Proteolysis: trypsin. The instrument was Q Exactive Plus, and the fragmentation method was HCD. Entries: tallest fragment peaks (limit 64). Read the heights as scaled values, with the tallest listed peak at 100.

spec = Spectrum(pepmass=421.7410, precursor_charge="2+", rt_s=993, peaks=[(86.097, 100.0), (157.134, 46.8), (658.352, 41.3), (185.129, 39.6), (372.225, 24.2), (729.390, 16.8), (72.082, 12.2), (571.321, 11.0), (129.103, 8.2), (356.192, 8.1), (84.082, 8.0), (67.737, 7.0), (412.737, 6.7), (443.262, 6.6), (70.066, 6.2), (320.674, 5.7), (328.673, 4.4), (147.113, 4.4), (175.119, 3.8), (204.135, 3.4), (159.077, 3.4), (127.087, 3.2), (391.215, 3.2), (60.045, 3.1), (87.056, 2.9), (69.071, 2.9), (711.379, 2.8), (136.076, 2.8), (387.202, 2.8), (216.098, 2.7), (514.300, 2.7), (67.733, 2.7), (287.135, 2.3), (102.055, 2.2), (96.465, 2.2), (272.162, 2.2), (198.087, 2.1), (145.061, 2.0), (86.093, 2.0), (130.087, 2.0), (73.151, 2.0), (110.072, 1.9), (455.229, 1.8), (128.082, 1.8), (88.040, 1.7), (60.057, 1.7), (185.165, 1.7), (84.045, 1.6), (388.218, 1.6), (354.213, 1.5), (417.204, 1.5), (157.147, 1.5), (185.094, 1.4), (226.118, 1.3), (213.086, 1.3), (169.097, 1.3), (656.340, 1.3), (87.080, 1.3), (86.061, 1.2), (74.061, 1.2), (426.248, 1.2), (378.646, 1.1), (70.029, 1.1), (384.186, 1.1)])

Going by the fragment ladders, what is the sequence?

Precursor neutral mass is 841.467 Da (m/z 421.7410, charge state 2+).

y ions in order from the C-terminus, measured from water plus a proton (19.018):
y1 147.113: +128.095 = K
y2 204.135: +57.022 = G
y4 372.225: +168.090 = maybe A + P; order not shown
y5 443.262: +71.037 = A
y6 514.300: +71.038 = A
y7 571.321: +57.021 = G
y8 658.352: +87.031 = S
y9 729.390: +71.038 = A
MH+ exceeds the last y ion by 113.08, corresponding to L/I

In the b series, reading runs from the N-terminus and begins at a proton (1.007):
b2 185.129: +184.122 = maybe A + L/I; order not shown
b3 272.162: +87.033 = S

These steps get as far as LASGAA<gap 168.090>GK, leaving the gaps open. Mass does not tell L from I, so L stands for either.

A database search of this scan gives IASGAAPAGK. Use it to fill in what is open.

The gap of 168.090 is PA, calculated 168.090.
Its calculated mass is 841.466 Da, and the precursor gives 841.467.

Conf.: 99%
Assignments: y1+ = 147.11, y2+ = 204.14, y4+ = 372.23, y5+ = 443.26, y6+ = 514.30, y7+ = 571.32, y8+ = 658.35, y9+ = 729.39, b2+ = 185.13, b3+ = 272.16, y1-H2O+ = 129.10, y1-NH3+ = 130.09, y4-H2O+ = 354.21, y8-H2O++ = 320.67, y9-H2O+ = 711.38, y9-H2O++ = 356.19, a2+ = 157.13, p-H2O++ = 412.74, int(SG) = 145.06, int(AS) = 159.08, int(AP) = 169.10, int(ASG-H2O) = 198.09, int(ASG) = 216.10, int(PAG) = 226.12, int(ASGA) = 287.14, S immonium = 60.05, P immonium = 70.07, K-NH3 immonium = 84.08, L/I immonium = 86.10